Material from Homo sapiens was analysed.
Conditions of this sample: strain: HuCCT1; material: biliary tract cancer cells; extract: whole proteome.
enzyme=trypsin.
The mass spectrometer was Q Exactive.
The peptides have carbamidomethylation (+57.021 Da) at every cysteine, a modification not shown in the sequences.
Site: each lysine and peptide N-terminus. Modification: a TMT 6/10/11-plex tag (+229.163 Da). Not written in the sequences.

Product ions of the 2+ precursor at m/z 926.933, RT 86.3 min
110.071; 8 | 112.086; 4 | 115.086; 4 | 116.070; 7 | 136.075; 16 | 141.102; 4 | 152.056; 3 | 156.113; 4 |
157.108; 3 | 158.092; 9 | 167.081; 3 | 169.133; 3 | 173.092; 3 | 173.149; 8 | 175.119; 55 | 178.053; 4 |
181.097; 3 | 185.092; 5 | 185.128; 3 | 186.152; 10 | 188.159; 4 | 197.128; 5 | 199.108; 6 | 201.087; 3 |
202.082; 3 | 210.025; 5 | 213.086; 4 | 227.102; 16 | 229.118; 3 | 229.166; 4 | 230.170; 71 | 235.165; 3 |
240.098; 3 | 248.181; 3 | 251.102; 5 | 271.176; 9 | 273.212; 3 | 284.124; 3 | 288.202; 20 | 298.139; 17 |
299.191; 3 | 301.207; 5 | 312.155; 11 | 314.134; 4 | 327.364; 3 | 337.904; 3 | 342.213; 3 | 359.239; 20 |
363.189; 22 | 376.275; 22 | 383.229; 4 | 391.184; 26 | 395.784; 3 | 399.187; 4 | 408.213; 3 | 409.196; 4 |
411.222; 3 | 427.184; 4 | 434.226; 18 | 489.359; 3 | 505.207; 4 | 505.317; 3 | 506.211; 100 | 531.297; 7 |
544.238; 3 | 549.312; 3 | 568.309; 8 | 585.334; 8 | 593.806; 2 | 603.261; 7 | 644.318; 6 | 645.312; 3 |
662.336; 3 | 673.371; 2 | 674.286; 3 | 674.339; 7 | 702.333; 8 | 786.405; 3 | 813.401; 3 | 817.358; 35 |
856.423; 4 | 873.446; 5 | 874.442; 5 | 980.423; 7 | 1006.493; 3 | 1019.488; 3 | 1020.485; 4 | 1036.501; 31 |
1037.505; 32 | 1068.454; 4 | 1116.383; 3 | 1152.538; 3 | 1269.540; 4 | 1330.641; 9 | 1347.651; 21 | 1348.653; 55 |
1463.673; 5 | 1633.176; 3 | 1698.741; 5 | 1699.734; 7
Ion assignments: nothing assigned
Top hit: unknown
Neutral mass: 1851.851 Da